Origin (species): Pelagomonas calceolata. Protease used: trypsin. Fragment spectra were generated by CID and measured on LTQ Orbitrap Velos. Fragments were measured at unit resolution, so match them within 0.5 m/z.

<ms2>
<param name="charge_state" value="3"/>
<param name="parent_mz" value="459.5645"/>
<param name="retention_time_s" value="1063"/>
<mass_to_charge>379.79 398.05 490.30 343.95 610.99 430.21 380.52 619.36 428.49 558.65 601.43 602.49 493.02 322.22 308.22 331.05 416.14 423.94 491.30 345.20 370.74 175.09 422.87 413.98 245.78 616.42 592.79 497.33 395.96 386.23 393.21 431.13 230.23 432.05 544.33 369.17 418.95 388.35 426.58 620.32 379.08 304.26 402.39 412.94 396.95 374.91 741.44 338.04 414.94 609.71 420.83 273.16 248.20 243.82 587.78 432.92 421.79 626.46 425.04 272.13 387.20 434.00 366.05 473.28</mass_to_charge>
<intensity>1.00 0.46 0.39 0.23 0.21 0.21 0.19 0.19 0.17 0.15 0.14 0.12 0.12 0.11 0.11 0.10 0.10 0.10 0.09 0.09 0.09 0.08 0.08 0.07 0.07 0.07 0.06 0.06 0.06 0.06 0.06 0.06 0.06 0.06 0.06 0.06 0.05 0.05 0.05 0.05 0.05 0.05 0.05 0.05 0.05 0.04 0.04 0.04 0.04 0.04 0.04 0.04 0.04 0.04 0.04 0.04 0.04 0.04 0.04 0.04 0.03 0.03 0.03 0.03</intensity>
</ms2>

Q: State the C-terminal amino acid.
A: Arginine, i.e. R.

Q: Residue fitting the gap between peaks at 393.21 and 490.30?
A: The distance between the peaks is 97.09, which fits the residue mass of proline (P), 97.05.

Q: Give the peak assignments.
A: y1 = 175.09, b3²⁺ = 322.22, b4-H2O²⁺ = 370.74, b4²⁺ = 379.79, b1 = 386.23, y3 = 393.21, y4 = 490.30, y4+i = 491.30, b6²⁺ = 493.02, b7²⁺ = 558.65, y5 = 619.36, y5+i = 620.32

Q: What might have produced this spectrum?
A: (+229.16)-RQEDEPMSR [0.99]

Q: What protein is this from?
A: CSD domain-containing protein (PECAL_2P26830, A0A8J2SKU9), residues 315 to 323.

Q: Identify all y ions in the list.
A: y1, y3, y4 and y5.